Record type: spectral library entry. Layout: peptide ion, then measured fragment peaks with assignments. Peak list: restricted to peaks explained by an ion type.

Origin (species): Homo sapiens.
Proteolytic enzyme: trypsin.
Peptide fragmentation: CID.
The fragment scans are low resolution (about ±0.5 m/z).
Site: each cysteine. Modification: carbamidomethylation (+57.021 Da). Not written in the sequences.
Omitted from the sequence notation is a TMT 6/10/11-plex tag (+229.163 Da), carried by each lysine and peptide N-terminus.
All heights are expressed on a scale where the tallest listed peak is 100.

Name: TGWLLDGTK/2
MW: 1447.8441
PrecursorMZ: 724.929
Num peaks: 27
331.2 6 b1
376.3 11 y1
388.2 7 b2
477.3 4 y2
534.3 100 y3
535.3 15 y3 isotope
546.3 9 a3
574.2 20 b3
575.2 5 b3 isotope
649.3 19 y4
650.4 4 y4 isotope
687.5 21 b4
688.6 3 b4 isotope
716.0 28 precursor-H2O^2+
762.4 19 y5
763.4 4 y5 isotope
800.5 17 b5
801.5 3 b5 isotope
875.6 17 y6
876.7 5 y6 isotope
915.5 96 b6
916.5 22 b6 isotope
972.5 3 b7
1061.7 4 y7
1073.5 6 b8
1118.7 12 y8
1119.8 5 y8 isotope
Reliability: 99%